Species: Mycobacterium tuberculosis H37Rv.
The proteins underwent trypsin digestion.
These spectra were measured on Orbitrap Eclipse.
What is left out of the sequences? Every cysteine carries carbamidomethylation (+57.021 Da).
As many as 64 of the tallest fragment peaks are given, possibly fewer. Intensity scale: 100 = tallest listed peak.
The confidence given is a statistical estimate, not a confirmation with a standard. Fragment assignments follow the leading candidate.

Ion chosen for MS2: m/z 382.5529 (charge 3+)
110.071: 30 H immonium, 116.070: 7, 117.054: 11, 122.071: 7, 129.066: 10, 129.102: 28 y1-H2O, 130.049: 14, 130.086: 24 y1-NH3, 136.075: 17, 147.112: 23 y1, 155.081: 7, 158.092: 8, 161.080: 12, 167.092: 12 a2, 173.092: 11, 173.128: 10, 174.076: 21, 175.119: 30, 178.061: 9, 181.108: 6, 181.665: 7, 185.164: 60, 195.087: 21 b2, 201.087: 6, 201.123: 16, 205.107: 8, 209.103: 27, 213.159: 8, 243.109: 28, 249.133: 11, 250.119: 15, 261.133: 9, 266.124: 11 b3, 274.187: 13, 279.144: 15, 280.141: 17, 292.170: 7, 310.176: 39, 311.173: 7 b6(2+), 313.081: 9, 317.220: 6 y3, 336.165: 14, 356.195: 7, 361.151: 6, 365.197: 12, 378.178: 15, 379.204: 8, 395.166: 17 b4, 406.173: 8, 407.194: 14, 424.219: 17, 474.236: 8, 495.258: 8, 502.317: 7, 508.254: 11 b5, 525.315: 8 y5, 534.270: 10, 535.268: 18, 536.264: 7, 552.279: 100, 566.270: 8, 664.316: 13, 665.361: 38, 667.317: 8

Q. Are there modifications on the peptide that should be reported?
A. No modifications to list.

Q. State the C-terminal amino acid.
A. Lysine, symbol K.

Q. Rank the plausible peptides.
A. GHAELIAHAVK - firm, 99%
Probable second peptide in the scan: VLGANYK (2+, m/z 382.72): b2 213.159, y2 310.176, y3 424.219, y4 495.258, y5 552.279, y6 665.361